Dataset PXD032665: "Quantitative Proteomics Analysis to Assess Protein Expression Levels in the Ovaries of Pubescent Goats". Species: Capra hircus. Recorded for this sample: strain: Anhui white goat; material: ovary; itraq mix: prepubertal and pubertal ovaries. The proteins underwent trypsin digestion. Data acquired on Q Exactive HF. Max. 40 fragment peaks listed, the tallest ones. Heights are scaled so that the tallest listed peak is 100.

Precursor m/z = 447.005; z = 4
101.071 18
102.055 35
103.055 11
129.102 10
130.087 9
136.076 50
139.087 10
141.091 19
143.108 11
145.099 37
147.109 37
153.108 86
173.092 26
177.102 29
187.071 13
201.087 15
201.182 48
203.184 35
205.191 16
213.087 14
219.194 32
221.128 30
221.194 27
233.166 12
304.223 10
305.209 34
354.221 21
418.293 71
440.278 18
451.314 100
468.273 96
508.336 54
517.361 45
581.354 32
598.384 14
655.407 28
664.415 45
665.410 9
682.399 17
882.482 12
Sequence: (+304.21)-YLTAETFGFK(+304.21)
Conf.: 0.99
Elemental formula: C71[13C]14H129N17[15N]2O22
Monoisotopic mass: 1783.9970 Da
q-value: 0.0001
Measured neutral mass: 1783.991 Da
Identified fragments: 102.055 Imm-E, 136.076 Imm-Y, 305.209 tag ion, 440.278 a1+, 451.314 y1+, 468.273 b1+, 581.354 b2+, 598.384 y2+, 655.407 y3+, 682.399 b3+, 882.482 b5+